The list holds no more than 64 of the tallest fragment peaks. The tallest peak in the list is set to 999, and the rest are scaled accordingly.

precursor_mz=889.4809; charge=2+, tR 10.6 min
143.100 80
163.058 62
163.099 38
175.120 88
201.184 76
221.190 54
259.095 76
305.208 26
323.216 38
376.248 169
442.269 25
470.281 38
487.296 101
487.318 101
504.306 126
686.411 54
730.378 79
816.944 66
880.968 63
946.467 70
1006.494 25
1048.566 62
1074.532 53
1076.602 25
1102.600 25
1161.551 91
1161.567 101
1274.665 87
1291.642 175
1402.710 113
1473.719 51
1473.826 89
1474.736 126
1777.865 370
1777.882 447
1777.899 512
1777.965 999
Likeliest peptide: (+304.21)-AQLSQSEGADALQR
Est. probability: 99%
Runners-up: n/a
Modified residues: an iTRAQ 8-plex tag on the N-terminus; Elemental formula: C66[13C]7H124N23[15N]O27; Calculated monoisotopic mass: 1776.9273 Da; Error: +11.2 ppm; Explained intensity: 27%; Bond coverage: 8 of 13; Neutral mass: 1776.947 Da
Peak assignments: 175.120 [y1 +R], 487.296 [y4 +ALQ], 730.378 [y7 +GAD], 946.467 [y9 +SE], 1074.532 [y10 +Q], 1161.551 [y11 +S], 1402.710 [y13 +QL], 376.248 [b1 +(+304.21)-A], 504.306 [b2 +Q], 1048.566 [b7], 1291.642 [b10 +GAD], 470.281 [y4-NH3], 686.411 [b4-H2O], 880.968 [prec-NH3(2+)]

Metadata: The sample is from Arachis hypogaea. Conditions of this sample: run type: fraction series; material: shell; extract: high-pH reversed-phase peptide fraction; itraq channels: mixed treatment conditions. The proteins had been digested by trypsin. The instrument was TripleTOF 5600.